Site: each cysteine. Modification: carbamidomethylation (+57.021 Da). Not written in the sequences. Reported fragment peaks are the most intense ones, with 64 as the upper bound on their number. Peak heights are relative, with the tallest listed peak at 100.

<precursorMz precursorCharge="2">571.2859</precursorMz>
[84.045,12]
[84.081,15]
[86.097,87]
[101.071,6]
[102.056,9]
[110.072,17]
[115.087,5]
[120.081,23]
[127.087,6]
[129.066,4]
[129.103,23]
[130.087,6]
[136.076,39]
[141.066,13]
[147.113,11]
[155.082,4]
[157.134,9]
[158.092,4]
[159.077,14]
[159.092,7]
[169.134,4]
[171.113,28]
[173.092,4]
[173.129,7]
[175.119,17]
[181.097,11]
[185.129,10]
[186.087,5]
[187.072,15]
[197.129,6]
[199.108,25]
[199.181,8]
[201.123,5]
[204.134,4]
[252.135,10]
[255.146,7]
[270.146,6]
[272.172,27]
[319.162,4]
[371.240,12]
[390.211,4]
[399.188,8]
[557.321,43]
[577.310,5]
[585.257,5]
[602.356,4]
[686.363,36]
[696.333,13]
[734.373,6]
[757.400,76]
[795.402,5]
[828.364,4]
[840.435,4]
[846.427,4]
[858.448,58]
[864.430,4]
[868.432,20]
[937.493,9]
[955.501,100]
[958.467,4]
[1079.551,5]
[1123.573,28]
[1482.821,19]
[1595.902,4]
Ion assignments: 955.501 y8+; 757.400 y6+; 858.448 y7+; 557.321 y4+; 686.363 y5+; 171.113 int. PT-CO; 272.172 y2+; 199.108 int. PT; 175.119 y1+; 187.072 b2+; 159.077 a2+; 84.045 immonium E-H2O; 371.240 y3+; 181.097 int. PT-H2O; 252.135 int. PTA-H2O; 102.056 immonium E; 937.493 y8-H2O+; 399.188 int. PTAE; 159.092 immonium W; 255.146 y2-NH3+; 270.146 int. PTA; 197.129 int. VP; 585.257 b6+; 158.092 y1-NH3+; 155.082 int. TA-H2O; 169.134 int. VP-CO; 173.092 int. TA; 840.435 y7-H2O+
Possible peptides:
1. ADPTAEWVPR, 0.99
Modifications: none
Theoretical neutral mass: 1140.5564 Da
Intensity explained: 56%
Cleavages seen: 8 of 9

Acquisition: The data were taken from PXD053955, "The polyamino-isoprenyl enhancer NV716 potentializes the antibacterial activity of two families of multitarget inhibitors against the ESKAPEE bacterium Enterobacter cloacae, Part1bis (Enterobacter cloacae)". Sample from Enterobacter cloacae. Conditions of this sample: strain: ATCC 23355; material: cell lysate; extract: streptavidin enrichment of click-labelled proteins. Peptides were produced with trypsin as the protease. Instrument used: Q Exactive Plus. The software merged each recognised isotope cluster into one peak at charge 1.